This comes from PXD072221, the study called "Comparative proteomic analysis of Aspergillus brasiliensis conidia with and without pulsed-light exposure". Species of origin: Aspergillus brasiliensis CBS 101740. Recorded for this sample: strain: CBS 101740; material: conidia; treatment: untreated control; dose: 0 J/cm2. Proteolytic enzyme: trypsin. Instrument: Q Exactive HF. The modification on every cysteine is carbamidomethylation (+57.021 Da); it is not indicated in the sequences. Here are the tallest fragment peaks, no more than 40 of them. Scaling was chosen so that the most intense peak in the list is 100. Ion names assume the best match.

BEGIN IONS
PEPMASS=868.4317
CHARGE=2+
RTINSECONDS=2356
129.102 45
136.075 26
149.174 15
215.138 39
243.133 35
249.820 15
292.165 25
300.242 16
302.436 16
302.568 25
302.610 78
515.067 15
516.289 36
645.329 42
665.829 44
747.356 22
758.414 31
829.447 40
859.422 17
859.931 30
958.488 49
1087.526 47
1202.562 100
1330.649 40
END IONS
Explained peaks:
ion	m/z
imm Y	136.075
a(2)	215.138
b(2)	243.133
internal YK	292.165
y(5)	516.289
y(6)	645.329
y(12) 2+	665.829
y(13) 2+	747.356
y(7)	758.414
y(8)	829.447
p-H2O 2+	859.422
p-H2O 2+ isotope	859.931
y(9)	958.488
y(10)	1087.526
y(11)	1202.562
y(12)	1330.649
Likeliest peptide: ELYKDEEAIEAVGNR
Confidence: 0.99
Molecular formula: C74H118N20O28 | Error: +3.7 ppm | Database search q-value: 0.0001 | Protein: Oxidoreductase molybdopterin-binding domain-containing protein (ASPBRDRAFT_173972, A0A1L9UNY7) | Protein positions: 55-69 | Species: Aspergillus brasiliensis | Order not fixed by the main ion series: E1-L2, A11-R15